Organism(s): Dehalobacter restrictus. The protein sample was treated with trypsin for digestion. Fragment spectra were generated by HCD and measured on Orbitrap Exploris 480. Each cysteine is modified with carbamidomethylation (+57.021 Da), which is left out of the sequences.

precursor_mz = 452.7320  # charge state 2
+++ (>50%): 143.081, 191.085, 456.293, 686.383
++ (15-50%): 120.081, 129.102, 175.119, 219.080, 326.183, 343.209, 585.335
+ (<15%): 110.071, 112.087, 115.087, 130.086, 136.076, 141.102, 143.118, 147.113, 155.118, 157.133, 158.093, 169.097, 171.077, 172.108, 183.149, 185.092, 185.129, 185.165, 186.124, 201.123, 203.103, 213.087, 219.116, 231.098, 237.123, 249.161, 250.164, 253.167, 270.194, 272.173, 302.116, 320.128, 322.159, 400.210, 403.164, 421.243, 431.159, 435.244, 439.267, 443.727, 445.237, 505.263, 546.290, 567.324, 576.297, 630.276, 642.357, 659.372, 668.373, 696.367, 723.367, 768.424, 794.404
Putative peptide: SMTELPAR (near certain)
Modifications: none; Monoisotopic mass: 903.4484 Da; Mass error: +1.2 ppm; Explained intensity: 57%; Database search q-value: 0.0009; Protein's organism: Dehalobacter restrictus; Neutral mass: 903.449 Da; Residues whose order the peaks leave open: S1-M2, P6-A7
Fragment annotation: 175.119 = y1, 343.209 = y3, 456.293 = y4, 585.335 = y5, 686.383 = y6, 219.080 = b2, 320.128 = b3, 158.093 = y1-17, 326.183 = y3-17, 439.267 = y4-17, 567.324 = y5-18, 668.373 = y6-18, 400.210 = y7-18(2+), 302.116 = b3-18, 431.159 = b4-18, 191.085 = a2, 443.727 = precursor-18(2+), 141.102 = PA-28 internal, 169.097 = PA internal, 203.103 = TE-28 internal, 213.087 = TE-18 internal, 231.098 = TE internal, 112.087 = imm(R-17)